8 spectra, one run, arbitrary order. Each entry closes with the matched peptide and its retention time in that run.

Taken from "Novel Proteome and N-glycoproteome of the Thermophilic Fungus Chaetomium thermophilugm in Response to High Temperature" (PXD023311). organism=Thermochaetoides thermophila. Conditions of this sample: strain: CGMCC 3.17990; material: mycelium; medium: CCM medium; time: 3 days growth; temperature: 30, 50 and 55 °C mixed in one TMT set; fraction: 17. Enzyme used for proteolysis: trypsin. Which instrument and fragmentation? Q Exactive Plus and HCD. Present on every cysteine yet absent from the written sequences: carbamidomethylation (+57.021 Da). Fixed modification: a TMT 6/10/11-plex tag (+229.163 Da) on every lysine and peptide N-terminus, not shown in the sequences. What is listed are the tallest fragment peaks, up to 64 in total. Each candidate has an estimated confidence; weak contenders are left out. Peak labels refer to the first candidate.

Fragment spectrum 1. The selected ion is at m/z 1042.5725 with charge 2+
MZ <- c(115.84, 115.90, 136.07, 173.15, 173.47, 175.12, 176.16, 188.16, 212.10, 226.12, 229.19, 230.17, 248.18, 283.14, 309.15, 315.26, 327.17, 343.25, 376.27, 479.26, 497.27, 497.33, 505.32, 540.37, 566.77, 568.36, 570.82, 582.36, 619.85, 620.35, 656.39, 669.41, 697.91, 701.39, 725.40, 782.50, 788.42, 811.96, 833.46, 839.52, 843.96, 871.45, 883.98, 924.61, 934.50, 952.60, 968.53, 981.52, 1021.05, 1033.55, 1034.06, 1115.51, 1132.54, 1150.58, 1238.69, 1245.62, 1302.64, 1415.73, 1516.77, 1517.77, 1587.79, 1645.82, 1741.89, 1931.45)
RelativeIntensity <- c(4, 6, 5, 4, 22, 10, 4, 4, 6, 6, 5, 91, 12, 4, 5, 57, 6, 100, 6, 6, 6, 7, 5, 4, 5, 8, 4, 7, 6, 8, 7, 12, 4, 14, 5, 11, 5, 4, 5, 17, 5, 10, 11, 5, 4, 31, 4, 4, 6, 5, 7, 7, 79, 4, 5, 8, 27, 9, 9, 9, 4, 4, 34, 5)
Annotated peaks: 175.12: y1 +R; 701.39: y7; 788.42: y8 +S; 1132.54: y11 +PCS; 566.77: y11++; 1245.62: y12 +L; 1302.64: y13 +G; 1415.73: y14 +L; 1516.77: y15 +T; 1741.89: y18 +PGA; 871.45: y18++; 343.25: b1 +L; 497.33: b3 +PG; 568.36: b4 +A; 669.41: b5 +T; 782.50: b6 +L; 839.52: b7 +G; 952.60: b8 +L; 1115.51: y11-NH3; 315.26: a1; 540.37: a4; 924.61: a8; 1034.06: p-NH3++; 226.12: internal PGA; 327.17: internal PGAT; 497.27: internal PGATLG; 230.17: tag ion; 1517.77: y15 M+1
Sequences that fit:
#1 LPGATLGLPCSSPATAVSR (confidence 0.99)
Retention time: 25.3 min

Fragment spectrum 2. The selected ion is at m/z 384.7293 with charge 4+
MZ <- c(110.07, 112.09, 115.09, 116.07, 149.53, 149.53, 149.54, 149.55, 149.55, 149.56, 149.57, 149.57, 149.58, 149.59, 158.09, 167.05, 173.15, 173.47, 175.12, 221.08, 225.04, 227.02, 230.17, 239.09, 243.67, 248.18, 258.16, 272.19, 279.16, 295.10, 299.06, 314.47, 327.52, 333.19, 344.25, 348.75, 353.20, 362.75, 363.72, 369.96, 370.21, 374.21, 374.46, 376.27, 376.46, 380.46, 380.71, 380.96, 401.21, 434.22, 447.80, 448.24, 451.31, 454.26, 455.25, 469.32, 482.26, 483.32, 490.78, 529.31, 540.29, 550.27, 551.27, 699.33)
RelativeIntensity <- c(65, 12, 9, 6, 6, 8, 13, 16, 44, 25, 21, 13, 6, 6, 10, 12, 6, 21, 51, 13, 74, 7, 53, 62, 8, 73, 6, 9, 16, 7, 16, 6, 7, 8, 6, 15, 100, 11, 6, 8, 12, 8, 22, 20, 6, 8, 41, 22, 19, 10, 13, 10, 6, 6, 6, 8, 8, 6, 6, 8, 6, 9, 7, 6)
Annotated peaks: 175.12: y1 +R; 434.22: y3 +CV; 699.33: y6 +GAH; 362.75: b2++ +KH; 447.80: b4++ +IG; 483.32: b5++ +A; 158.09: y1-NH3; 110.07: immonium H; 112.09: immonium R-NH3; 230.17: tag ion
Sequences that fit:
#1 KHIGAHCVR (confidence 0.99)
Retention time: 6.1 min

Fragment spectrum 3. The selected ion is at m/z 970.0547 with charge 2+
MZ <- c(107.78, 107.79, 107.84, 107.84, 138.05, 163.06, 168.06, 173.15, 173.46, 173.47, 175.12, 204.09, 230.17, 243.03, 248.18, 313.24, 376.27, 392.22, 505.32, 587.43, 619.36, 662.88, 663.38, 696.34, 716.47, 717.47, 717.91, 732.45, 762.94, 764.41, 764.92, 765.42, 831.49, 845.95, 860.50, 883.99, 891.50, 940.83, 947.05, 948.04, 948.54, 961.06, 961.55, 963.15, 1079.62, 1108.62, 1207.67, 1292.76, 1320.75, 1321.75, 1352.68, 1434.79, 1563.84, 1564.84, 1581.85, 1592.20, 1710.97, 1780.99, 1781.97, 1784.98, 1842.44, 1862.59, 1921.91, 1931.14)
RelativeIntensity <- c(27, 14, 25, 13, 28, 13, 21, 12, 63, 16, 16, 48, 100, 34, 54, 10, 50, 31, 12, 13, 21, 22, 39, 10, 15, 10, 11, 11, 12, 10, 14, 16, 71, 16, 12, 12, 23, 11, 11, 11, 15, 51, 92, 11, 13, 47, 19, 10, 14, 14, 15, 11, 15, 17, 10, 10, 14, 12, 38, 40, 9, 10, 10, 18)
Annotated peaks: 376.27: y1 +K; 505.32: y2 +E; 619.36: y3 +N; 732.45: y4 +L; 860.50: y5 +Q; 961.55: y6 +T; 1108.62: y7 +F; 1352.68: y9 +ED; 587.43: b1 +K; 716.47: b2 +E; 831.49: b3 +D; 1079.62: b5 +FT; 1207.67: b6 +Q; 1320.75: b7 +L; 1434.79: b8 +N; 717.91: b8++; 1563.84: b9 +E; 1292.76: a7; 961.06: p-H2O++; 230.17: tag ion; 1321.75: b7 M+1; 1564.84: b9 M+1
Sequences that fit:
#1 KEDFTQLNEK (confidence 0.99)
Retention time: 17.6 min

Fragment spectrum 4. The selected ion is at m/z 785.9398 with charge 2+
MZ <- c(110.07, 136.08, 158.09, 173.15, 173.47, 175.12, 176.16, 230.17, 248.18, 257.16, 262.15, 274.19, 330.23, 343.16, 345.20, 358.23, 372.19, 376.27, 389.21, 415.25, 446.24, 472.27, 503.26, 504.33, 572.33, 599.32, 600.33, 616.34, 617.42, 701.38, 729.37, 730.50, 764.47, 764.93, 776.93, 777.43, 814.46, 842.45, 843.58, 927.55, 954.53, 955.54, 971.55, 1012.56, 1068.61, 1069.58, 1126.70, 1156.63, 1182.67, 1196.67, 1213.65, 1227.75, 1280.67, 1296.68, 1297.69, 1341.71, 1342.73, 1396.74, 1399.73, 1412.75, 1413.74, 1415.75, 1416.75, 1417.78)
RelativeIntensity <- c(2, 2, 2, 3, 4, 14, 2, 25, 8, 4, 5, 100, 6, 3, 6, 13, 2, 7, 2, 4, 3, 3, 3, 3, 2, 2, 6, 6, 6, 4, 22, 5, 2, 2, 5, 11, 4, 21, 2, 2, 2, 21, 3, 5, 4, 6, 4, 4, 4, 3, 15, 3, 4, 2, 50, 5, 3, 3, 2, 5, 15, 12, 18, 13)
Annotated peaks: 175.12: y1 +R; 274.19: y2 +V; 389.21: y3 +D; 616.34: y6 +GGL; 971.55: y9 +ELL; 1156.63: y11 +GQ; 1213.65: y12 +G; 358.23: b1 +Q; 415.25: b2 +G; 472.27: b3 +G; 600.33: b4 +Q; 729.37: b5 +E; 955.54: b7 +LL; 1012.56: b8 +G; 1069.58: b9 +G; 1182.67: b10 +L; 1297.69: b11 +D; 158.09: y1-NH3; 257.16: y2-NH3; 372.19: y3-NH3; 599.32: y6-NH3; 954.53: y9-NH3; 1280.67: b11-NH3; 330.23: a1; 572.33: a4; 701.38: a5; 927.55: a7; 776.93: p-H2O++; 777.43: p-NH3++; 343.16: internal GGLD; 230.17: tag ion
Sequences that fit:
#1 QGGQELLGGLDVR (confidence 0.99)
Likely also present: DTGPEIILQK (2+, m/z 786.48): 376.27: y1; 446.24: b2; 503.26: b3; 504.33: y2; 617.42: y3; 730.50: y4; 842.45: b6; 843.58: y5; 1068.61: b8; 1126.70: y8; 1196.67: b9; 1227.75: y9
Retention time: 23.8 min

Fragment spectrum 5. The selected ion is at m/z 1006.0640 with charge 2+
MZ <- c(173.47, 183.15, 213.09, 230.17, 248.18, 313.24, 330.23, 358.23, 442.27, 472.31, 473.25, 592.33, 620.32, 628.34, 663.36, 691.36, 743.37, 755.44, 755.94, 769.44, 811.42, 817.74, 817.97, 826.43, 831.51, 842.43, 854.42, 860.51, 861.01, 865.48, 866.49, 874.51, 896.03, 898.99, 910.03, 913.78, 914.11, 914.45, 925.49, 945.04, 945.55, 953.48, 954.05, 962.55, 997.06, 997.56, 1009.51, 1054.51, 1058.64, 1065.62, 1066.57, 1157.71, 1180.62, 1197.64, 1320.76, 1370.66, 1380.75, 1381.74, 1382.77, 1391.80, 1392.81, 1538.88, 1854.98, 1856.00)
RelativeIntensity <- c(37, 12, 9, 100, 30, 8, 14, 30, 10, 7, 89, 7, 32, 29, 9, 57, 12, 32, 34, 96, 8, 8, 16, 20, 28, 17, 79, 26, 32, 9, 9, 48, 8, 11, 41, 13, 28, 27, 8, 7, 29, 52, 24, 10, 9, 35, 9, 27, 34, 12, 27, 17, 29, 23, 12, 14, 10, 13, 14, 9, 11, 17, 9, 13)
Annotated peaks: 831.51: y6; 945.55: y7 +N; 1058.64: y8 +L; 1157.71: y9 +V; 1320.76: y10 +Y; 1391.80: y11 +A; 1538.88: y12 +F; 358.23: b1 +Q; 473.25: b2 +D; 620.32: b3 +F; 691.36: b4 +A; 854.42: b5 +Y; 1066.57: b7 +VL; 1180.62: b8 +N; 769.44: b9++ +K; 817.97: b10++ +P; 874.51: b11++ +I; 910.03: b12++ +A; 330.23: a1; 592.33: a3; 663.36: a4; 826.43: a5; 997.06: p-H2O++; 997.56: p-NH3++; 472.31: internal NK; 230.17: tag ion; 1392.81: y11 M+1
Sequences that fit:
#1 QDFAYVLNKPIASS (confidence 0.99)
Retention time: 27.6 min

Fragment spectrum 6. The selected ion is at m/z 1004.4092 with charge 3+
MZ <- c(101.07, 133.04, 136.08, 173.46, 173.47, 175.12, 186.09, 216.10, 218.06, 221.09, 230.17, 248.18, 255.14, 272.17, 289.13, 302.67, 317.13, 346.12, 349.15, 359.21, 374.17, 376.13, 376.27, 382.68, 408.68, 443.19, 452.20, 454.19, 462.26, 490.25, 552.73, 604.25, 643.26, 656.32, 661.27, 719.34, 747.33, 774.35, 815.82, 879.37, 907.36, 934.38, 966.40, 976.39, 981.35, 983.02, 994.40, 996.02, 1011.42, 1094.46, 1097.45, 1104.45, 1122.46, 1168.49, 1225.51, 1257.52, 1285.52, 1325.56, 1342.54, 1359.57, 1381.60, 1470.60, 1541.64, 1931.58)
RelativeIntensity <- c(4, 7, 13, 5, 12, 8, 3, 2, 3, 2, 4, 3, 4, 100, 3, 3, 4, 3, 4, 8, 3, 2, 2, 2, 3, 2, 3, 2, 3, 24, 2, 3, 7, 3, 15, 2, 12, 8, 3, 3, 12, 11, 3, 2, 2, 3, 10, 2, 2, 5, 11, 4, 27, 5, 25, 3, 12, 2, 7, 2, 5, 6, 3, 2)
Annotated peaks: 175.12: y1 +R; 272.17: y2 +P; 604.25: y5 +GCD; 661.27: y6 +G; 774.35: y7 +L; 934.38: y8 +C; 1097.45: y9 +Y; 1168.49: y10 +A; 1225.51: y11 +G; 1381.60: y13 +GV; 1541.64: y14 +C; 359.21: b1 +E; 490.25: b2 +M; 747.33: b4 +PC; 907.36: b5 +C; 994.40: b6 +S; 1122.46: b7 +Q; 1285.52: b8 +Y; 1342.54: b9 +G; 1470.60: b10 +Q; 255.14: y2-NH3; 643.26: y6-H2O; 976.39: b6-H2O; 1104.45: b7-H2O; 462.26: a2; 719.34: a4; 879.37: a5; 966.40: a6; 1094.46: a7; 1257.52: a8; 186.09: internal GQ; 216.10: internal SQ; 218.06: internal CG; 221.09: internal YG; 317.13: internal CGV; 346.12: internal GQC; 349.15: internal QYG; 376.13: internal CSQ; 101.07: immonium Q; 133.04: immonium C(cam); 136.08: immonium Y; 230.17: tag ion
Sequences that fit:
#1 EMPCCSQYGQCGVGAYCLGGCDPR (confidence 0.99)
Retention time: 21.4 min

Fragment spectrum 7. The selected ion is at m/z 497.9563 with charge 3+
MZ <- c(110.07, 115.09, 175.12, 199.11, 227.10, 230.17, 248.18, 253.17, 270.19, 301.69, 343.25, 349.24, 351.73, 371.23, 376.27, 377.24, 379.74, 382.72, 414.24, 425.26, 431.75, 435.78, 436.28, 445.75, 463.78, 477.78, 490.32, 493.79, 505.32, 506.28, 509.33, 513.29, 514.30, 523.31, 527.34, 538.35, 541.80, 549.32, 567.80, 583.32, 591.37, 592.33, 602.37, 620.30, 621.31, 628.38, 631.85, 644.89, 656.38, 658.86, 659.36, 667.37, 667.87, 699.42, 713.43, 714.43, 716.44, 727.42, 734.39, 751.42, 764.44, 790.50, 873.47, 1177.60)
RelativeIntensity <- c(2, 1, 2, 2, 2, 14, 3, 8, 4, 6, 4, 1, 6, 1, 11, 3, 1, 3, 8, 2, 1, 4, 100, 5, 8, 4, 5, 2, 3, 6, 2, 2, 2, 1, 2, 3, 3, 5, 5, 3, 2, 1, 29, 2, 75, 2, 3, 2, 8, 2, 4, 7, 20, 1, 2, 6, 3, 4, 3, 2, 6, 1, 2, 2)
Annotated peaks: 376.27: y1 +K; 505.32: y2 +E; 253.17: y2++; 602.37: y3 +P; 301.69: y3++; 379.74: y4++ +R; 436.28: y5++ +L; 493.79: y6++ +D; 377.24: b1 +F; 506.28: b2 +E; 621.31: b3 +D; 734.39: b4 +L; 445.75: b5++ +R; 371.23: y4-NH3++; 873.47: b5-NH3; 349.24: a1; 199.11: internal PE-CO; 227.10: internal PE; 270.19: internal LR; 230.17: tag ion
Sequences that fit:
#1 FEDLRPEK (confidence 0.99)
Retention time: 18.2 min

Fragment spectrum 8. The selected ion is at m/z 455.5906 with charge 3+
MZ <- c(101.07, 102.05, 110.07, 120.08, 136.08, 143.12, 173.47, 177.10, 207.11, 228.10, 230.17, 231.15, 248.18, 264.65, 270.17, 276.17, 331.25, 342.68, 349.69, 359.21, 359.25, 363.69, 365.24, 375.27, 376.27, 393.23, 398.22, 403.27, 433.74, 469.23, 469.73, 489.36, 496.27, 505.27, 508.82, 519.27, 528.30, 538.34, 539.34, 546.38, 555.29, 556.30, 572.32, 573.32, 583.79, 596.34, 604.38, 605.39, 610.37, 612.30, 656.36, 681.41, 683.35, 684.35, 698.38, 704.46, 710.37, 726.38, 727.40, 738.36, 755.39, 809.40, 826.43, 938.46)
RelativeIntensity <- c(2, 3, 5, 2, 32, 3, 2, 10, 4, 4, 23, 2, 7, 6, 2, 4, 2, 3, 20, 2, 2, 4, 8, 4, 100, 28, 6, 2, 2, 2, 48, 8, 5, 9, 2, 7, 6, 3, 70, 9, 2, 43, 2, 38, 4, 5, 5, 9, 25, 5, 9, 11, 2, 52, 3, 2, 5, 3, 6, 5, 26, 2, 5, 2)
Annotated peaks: 376.27: y1 +K; 539.34: y2 +Y; 270.17: y2++; 610.37: y3 +A; 681.41: y4 +A; 393.23: b1 +Y; 556.30: b2 +Y; 684.35: b3 +Q; 755.39: b4 +A; 826.43: b5 +A; 359.25: y1-NH3; 738.36: b4-NH3; 809.40: b5-NH3; 365.24: a1; 528.30: a2; 656.36: a3; 727.40: a4; 101.07: immonium Q; 136.08: immonium Y; 230.17: tag ion
Sequences that fit:
#1 YYQAAYK (confidence 0.99)
Retention time: 17.0 min